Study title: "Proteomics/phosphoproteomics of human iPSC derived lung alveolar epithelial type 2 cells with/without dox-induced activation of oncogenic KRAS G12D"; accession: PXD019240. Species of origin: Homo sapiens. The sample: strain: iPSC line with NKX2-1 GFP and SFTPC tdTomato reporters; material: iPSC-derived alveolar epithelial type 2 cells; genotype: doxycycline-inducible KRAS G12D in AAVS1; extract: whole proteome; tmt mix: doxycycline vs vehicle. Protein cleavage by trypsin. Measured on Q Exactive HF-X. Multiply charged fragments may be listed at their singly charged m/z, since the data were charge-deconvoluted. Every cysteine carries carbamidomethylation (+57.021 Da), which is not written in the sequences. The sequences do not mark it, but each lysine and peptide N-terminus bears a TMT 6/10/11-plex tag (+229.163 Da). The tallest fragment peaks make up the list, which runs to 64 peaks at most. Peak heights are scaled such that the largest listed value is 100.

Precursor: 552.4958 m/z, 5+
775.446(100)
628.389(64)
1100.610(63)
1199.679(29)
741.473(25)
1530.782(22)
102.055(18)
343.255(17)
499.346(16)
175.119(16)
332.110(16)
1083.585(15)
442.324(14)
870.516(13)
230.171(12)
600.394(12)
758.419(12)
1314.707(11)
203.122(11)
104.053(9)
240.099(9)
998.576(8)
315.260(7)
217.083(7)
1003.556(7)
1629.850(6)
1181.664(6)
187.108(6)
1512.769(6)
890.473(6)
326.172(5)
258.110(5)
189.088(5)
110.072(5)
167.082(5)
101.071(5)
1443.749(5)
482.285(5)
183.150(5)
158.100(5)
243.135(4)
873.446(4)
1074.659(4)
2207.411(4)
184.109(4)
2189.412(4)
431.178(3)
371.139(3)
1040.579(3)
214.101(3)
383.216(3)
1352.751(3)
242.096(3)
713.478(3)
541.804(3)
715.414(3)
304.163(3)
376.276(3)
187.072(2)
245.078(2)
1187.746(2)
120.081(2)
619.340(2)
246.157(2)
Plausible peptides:
1) IVGELEQMVSEDVPLDHRVHAR (high, 99%)
Mods: only the fixed ones
Precursor mass error: -0.3 ppm
Cleavages seen: 20 of 21
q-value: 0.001
Protein: Vigilin (HDLBP, Q00341)
Location: 1120-1141
Species: Homo sapiens
Measured neutral mass: 2757.443 Da
Order taken from the database: H17-R18
Fragment annotation:
immonium Q: 101.071
immonium E: 102.055
immonium M: 104.053
immonium H: 110.072
y1: 175.119
int GE: 187.072
int VS: 187.108
int SE-CO: 189.088
int SE: 217.083
cleaved tag: 230.171
int EQ-H2O: 240.099
int EL: 243.135
int ED: 245.078
y2: 246.157
int EQ: 258.110
a1: 315.260
int PLD: 326.172
int SED: 332.110
b1: 343.255
y3: 383.216
int VSED: 431.178
b2: 442.324
y4: 482.285
b3: 499.346
y9-H2O++: 541.804
a4: 600.394
b4: 628.389
a5: 713.478
b5: 741.473
y6-NH3: 758.419
y6: 775.446
b6: 870.516
y7-NH3: 873.446
y7: 890.473
b7: 998.576
y8: 1003.556
y9-NH3: 1083.585
y9: 1100.610
y10-H2O: 1181.664
y10: 1199.679
y11: 1314.707
y12: 1443.749
y13-H2O: 1512.769
y13: 1530.782
y14: 1629.850